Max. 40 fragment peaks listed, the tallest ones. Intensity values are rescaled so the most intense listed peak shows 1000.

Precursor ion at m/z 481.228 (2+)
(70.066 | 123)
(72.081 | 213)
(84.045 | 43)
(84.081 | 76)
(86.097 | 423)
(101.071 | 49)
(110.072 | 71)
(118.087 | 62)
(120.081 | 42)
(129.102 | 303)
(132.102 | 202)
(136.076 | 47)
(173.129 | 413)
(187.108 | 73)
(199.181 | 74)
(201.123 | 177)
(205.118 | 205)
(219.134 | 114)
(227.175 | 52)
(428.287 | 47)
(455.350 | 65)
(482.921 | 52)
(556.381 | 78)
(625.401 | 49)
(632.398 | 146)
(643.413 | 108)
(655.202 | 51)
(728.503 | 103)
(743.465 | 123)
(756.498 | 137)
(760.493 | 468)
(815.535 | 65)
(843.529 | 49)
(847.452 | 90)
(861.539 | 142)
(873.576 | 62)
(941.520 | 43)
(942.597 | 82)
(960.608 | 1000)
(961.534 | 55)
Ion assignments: 70.066 immonium P, 72.081 immonium V, 84.045 immonium E-H2O, 86.097 immonium L/I, 101.071 immonium Q, 132.102 y(1)+, 201.123 y(2)-H2O+, 219.134 y(2)+
Call: SESDQPVSL
Probability: 60%
Measured neutral mass: 960.441 Da
Likely co-fragmented peptide: SLKSKVLSV, 2+, precursor 480.81. Ions: 118.087 y(1)+, 205.118 y(2)+, 632.398 y(6)+, 643.413 b(6)+, 756.498 b(7)+, 760.493 y(7)+, 843.529 b(8)+, 873.576 y(8)+

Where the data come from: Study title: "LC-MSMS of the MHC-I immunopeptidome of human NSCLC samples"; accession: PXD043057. Organism(s): Homo sapiens. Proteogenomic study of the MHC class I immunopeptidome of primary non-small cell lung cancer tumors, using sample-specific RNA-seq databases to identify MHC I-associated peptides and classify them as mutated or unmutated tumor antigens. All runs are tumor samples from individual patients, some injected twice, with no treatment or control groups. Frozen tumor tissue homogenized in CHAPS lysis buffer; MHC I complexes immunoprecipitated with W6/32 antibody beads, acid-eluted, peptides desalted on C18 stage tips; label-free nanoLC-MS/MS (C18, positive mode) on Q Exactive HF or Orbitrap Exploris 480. The sample: material: lung tumor tissue; clinical group: non-small cell lung carcinoma; extract: MHC class I immunoprecipitation (W6/32), eluted peptides. A protease was not used on the sample before the peptides were measured.